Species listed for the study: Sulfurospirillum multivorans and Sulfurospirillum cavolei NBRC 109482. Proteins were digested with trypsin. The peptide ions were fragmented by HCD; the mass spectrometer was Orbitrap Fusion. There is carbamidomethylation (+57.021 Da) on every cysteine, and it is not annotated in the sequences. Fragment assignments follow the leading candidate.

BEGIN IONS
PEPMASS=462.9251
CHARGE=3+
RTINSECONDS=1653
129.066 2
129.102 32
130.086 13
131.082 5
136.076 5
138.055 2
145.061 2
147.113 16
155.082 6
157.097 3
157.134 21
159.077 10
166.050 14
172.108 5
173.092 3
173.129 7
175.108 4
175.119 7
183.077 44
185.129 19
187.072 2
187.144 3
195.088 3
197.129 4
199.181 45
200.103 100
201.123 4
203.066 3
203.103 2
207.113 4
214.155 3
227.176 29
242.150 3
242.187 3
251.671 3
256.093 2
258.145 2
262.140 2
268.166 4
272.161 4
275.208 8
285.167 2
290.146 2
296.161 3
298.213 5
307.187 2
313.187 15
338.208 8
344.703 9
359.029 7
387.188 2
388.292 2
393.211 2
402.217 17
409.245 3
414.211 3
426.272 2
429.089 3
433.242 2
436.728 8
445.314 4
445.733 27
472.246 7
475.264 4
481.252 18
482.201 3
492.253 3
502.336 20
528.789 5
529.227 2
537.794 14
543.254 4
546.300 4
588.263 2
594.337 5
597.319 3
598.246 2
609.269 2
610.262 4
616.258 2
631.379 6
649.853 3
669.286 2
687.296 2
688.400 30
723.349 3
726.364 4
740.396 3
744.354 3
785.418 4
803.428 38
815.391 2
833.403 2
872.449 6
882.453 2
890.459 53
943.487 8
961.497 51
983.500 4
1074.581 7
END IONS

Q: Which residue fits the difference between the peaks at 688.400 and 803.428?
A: Here the gap is 115.028, a match for asparagine (N) with deamidation with its residue mass of 115.027.

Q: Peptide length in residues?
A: Length: 14 residues.

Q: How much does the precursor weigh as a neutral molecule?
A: It comes to 1385.753 Da, via (m/z − 1.00728) × 3.

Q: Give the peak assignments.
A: 200.103 [b2] | 890.459 [y9] | 961.497 [y10] | 199.181 [IL-CO internal] | 183.077 [b2-NH3] | 803.428 [y8] | 129.102 [y1-H2O] | 688.400 [y7] | 227.176 [IL internal] | 445.733 [y9++] | 157.134 [LA-CO internal] | 502.336 [y5] | 185.129 [LA internal] | 481.252 [y10++] | 402.217 [y8++] | 147.113 [y1] | 313.187 [b3] | 537.794 [y11++] | 130.086 [y1-NH3] | 159.077 [AS internal] | 344.703 [y7++] | 275.208 [y2] | 943.487 [y10-H2O] | 436.728 [y9-H2O++] | 1074.581 [y11] | 472.246 [y10-H2O++] | 631.379 [y6] | 872.449 [y9-H2O] | 172.108 [a2] | 594.337 [y12++] | 528.789 [y11-H2O++] | 298.213 [ILA internal] | 131.082 [AS-CO internal] | 785.418 [y8-H2O] | 272.161 [LAS internal] | 445.314 [y4] | 296.161 [b3-NH3] | 409.245 [b4-NH3] | 214.155 [QI-CO internal] | 251.671 [y5++] | 242.150 [QI internal] | 649.853 [y13-NH3++] | 242.187 [LK internal] | 203.066 [SN[+0.9840] internal] | 307.187 [y6-H2O++] | 187.072 [GE internal] | 426.272 [b4] | 387.188 [LASN[+0.9840] internal] | 393.211 [y8-H2O++] | 388.292 [y3]

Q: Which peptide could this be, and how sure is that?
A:
* AQILASN[+0.9840]GEGGLKK (firm)

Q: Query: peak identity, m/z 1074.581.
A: What appears at m/z 1074.581 is y11, namely the last 11 residues (LASNGEGGLKK), charge 1+.

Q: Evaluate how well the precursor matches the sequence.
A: The deviation from the calculated m/z of 462.9244 is +1.5 ppm.

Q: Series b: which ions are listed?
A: b2, b3 and b4.

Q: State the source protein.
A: Glycosyltransferase (SMUL_2093, A0AA86APP2, Sulfurospirillum multivorans), residues 149 to 162.